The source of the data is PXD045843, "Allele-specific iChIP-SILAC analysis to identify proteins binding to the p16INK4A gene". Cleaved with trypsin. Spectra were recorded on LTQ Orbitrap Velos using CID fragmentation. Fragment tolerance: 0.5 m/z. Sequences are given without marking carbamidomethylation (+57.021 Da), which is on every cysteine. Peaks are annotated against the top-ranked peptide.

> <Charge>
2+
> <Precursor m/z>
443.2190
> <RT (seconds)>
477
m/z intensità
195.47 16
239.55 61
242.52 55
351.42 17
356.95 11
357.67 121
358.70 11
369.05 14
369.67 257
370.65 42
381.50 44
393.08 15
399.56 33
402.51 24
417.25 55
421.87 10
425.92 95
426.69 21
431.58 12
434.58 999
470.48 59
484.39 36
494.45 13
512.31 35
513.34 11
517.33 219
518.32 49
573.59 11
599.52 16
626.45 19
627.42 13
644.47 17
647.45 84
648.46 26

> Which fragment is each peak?
242.52: y2 +GR[Label:13C(6)15N(4)]
470.48: y4 +ID
434.58: p-H2O 2+

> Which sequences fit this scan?
QGTEIDGR[Label:13C(6)15N(4)] (95%)